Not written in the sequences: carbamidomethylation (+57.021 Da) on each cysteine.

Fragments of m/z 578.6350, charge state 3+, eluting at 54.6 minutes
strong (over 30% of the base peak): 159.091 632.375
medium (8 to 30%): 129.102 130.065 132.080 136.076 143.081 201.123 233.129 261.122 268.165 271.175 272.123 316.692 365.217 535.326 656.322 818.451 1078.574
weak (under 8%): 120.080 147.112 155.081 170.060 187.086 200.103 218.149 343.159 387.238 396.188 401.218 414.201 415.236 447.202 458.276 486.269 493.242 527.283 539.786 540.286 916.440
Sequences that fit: {"AAAVDVEPYWPGLFAK": 0.99}
Modifications: none
Formula: C84H120N18O22
Calculated mass: 1732.8825 Da
Precursor mass error: +0.4 ppm
Matched intensity: 86%
Backbone bonds with an ion: 9 of 15
Precursor neutral mass: 1732.883 Da
Identified fragments:
mz,ion
120.080,immonium F
129.102,y(1)-H2O
136.076,immonium Y
143.081,b(2)
147.112,y(1)
155.081,int PG
159.091,immonium W
201.123,y(2)-NH3
218.149,y(2)
233.129,int PY-CO
261.122,int PY
268.165,y(5)²⁺
316.692,y(6)²⁺
365.217,y(3)
401.218,y(7)-NH3²⁺
415.236,int PGLF
447.202,int PYW
486.269,int PGLFA
527.283,b(6)
535.326,y(5)
539.786,y(9)²⁺
540.286,y(9)²⁺ isotope
632.375,y(6)
656.322,b(7)
818.451,y(7)
916.440,b(9)
1078.574,y(9)

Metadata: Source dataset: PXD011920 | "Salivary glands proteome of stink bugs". Experimental condition: material: salivary glands (mature females); extract: soluble protein, trypsin digest. Digestion protease: trypsin. Acquisition was done on Q Exactive Plus.